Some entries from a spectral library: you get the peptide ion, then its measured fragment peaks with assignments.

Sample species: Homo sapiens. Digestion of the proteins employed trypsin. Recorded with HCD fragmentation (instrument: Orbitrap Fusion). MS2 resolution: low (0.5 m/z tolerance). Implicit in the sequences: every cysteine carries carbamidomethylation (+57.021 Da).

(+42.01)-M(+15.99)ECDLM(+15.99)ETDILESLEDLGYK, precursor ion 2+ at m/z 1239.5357
1189.72/31.5
1188.81/30.2
1166.62/44.1 [y10]
1085.52/31.7
1084.52/25.0 [b8]
1053.56/51.0 [y9]
1041.33/24.0
1003.22/23.6
933.92/23.4
932.09/31.7
924.47/48.7 [y8]
881.43/31.5
871.32/23.7
855.21/30.3
842.49/23.0
837.49/34.0 [y7]
799.89/39.7
767.33/23.9
761.25/29.9
753.49/38.1
726.50/24.3
724.45/26.3 [y6]
708.45/31.0
707.23/55.4 [b5]
691.16/28.1
629.17/23.5
627.99/24.3
606.36/24.0
596.26/24.5
595.24/45.5
594.16/66.6 [b4]
581.36/26.0
576.22/27.3 [b4-H2O]
550.47/35.5
515.23/25.2
501.40/29.0
481.27/25.6
480.32/35.2 [y4]
451.17/26.4 [a3]
439.25/27.9
427.34/28.3
423.29/30.5
411.38/28.6
409.20/24.9
405.10/55.4
399.27/26.2
395.26/23.3
393.25/24.1
389.23/37.0
387.15/35.8
373.10/24.4
367.28/58.7 [y3]
341.14/25.1
339.16/24.8
337.22/24.0
330.13/25.5
319.24/27.4 [b2]
311.23/25.0
310.15/37.5 [y2]
297.15/25.4
295.11/26.5
272.16/23.5
267.14/33.5
255.11/25.6
253.16/31.9
241.08/23.6
231.15/25.6
229.18/27.1
227.07/36.6
215.15/26.0
213.15/30.6
211.12/60.9
201.19/26.7
197.14/32.4
195.13/24.4
190.07/48.9 [b1]
187.14/43.0
185.15/23.3
183.14/49.1
179.14/23.9
171.18/24.3
169.13/37.9
165.11/25.1
157.00/24.3
155.09/28.6
153.05/30.4
151.06/23.1
147.22/48.2 [y1]
141.11/31.1
139.15/38.9
137.16/41.7
135.12/25.9
129.10/36.8 [y1-H2O]
125.08/30.3
123.04/100.0
121.13/35.4
120.19/40.8
115.12/28.9
113.14/26.2
111.19/26.2
Confidence in the match: 99%

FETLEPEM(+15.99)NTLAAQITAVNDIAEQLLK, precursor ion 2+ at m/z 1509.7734
1565.10/28.7
1451.73/35.3
1427.78/28.0 [y13]
1358.03/34.4
1315.76/43.4
1314.79/39.5 [y12]
1233.97/24.4
1219.46/27.2
1214.55/25.7
1213.50/25.7
1201.16/32.0
1200.36/100.0 [y22^2+]
1191.78/29.6
1184.10/68.6
1143.75/23.0 [y10 13C]
1142.58/28.4 [y10]
1107.53/26.9 [b9]
1085.63/23.7
1084.08/22.8
1061.52/25.1
1044.63/26.7
1043.60/29.9 [y9]
1021.59/29.2
993.63/23.9
981.29/31.2
955.59/23.8
939.01/40.5
929.70/27.5 [y8]
911.58/31.2
846.30/25.8 [b7]
824.66/24.6
819.41/24.1
815.55/29.0
814.64/29.4 [y7]
795.41/27.2
792.69/26.2
773.41/24.8
752.46/35.2
744.31/27.8
728.64/34.8
701.41/52.0 [y6]
682.42/26.0
671.35/26.0
651.47/23.8
643.56/26.3
631.38/30.2
620.19/23.0 [b5]
613.48/26.3
602.38/37.7 [b5-H2O]
555.32/43.1
543.12/27.6
535.14/26.7
513.34/25.7
506.92/25.0
501.37/47.3 [y4]
499.41/23.0
488.18/50.5
471.40/35.5
470.40/23.2
462.13/30.2
457.27/30.9
448.98/22.8
442.20/26.2
429.22/27.4
425.09/27.5
423.18/23.6
395.36/47.5
385.92/24.8
384.70/31.5
381.05/35.4
379.04/35.0
378.19/38.8 [b3]
374.26/29.1
373.27/28.7 [y3]
360.24/37.0 [b3-H2O]
344.18/38.0
341.17/35.7
335.15/30.2
329.21/33.5
325.94/40.8
316.39/24.8
315.21/24.4
309.04/23.2
305.20/26.3
283.43/26.8
277.13/45.5 [b2]
258.16/26.3
233.03/23.2
227.00/30.9
217.18/27.3
211.11/39.5
183.23/28.9
181.09/25.7
169.15/29.4
152.83/32.4
138.92/39.3
137.09/22.5
125.16/28.4
123.12/88.8
120.17/48.0
Confidence in the match: 99%